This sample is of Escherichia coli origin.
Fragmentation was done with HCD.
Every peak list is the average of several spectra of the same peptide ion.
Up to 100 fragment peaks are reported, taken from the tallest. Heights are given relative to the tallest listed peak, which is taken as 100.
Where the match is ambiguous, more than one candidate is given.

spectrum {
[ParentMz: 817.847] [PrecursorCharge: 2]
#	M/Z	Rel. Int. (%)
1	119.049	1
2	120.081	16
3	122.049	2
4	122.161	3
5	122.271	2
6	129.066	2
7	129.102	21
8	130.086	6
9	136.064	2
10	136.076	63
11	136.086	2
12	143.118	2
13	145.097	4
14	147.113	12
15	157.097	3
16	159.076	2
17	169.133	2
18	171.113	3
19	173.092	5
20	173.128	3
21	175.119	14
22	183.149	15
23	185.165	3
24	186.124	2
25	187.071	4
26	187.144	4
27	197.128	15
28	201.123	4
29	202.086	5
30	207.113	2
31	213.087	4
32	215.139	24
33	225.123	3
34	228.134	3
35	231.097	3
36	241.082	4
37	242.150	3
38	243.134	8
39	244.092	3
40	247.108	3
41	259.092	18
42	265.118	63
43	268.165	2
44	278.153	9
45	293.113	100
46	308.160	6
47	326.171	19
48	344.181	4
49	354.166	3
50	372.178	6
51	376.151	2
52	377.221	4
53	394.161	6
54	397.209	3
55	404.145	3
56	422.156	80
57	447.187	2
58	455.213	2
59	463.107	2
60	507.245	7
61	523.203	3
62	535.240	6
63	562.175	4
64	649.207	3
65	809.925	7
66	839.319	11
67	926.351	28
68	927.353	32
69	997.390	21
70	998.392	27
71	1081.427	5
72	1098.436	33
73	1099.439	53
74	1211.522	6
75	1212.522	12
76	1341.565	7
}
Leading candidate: YEEITASCSCGNVMK
Confidence: strong, 90%
Modified residues: none | Formula: C66H107N17O25S3 | Bond coverage: 6 of 14
Identified fragments: y1 = 147.113; y2 = 278.153; y3 = 377.221; b2 = 293.113; b3 = 422.156; b4 = 535.240; y1-H2O = 129.102; y1-NH3 = 130.086; b3-H2O = 404.145; a2 = 265.118; a3 = 394.161; a4 = 507.245; EIT-H2O internal = 326.171; EIT internal = 344.181; EEI-H2O internal = 354.166; EEI internal = 372.178; imm Y = 136.076